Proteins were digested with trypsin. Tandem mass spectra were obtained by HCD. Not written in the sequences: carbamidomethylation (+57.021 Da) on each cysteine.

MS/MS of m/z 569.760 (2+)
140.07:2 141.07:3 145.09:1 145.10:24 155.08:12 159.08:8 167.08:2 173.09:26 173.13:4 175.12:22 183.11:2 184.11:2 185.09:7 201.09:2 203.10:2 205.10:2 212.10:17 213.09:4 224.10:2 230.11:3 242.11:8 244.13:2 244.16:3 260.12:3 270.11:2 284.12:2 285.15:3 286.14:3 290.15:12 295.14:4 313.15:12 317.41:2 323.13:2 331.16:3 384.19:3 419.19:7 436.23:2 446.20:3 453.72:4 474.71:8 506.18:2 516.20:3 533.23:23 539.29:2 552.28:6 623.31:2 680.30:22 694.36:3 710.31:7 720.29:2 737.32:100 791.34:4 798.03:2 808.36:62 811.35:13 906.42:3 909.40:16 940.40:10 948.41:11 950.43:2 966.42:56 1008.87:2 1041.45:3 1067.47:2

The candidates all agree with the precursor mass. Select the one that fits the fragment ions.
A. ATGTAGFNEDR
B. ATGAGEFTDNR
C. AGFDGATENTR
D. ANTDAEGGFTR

A; ATGTAGFNEDR. In terms of matched b and y ions, the counts are 13 for A, 6 for B, 2 for C and 2 for D.

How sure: 99%
Annotated peaks:
y(6) 737.32
y(7) 808.36
y(9) 966.42
b(2) 173.09
a(2) 145.10
y(4) 533.23
y(1) 175.12
y(5) 680.30
b(3)-18 212.10
y(8) 909.40
b(2)-18 155.08
y(2) 290.15
b(4)-18 313.15
y(9)-18 948.41
int. TG 159.08
y(9)-18^2+ 474.71
int. TGT-18 242.11
y(3) 419.19
y(8)-18^2+ 446.20
b(4) 331.16
int. TGT 260.12
int. TG-18 141.07
y(4)-17 516.20
b(5)-18 384.19
b(3) 230.11
y(6)-17 720.29
y(10) 1067.47
int. FNED 506.18
int. GF 205.10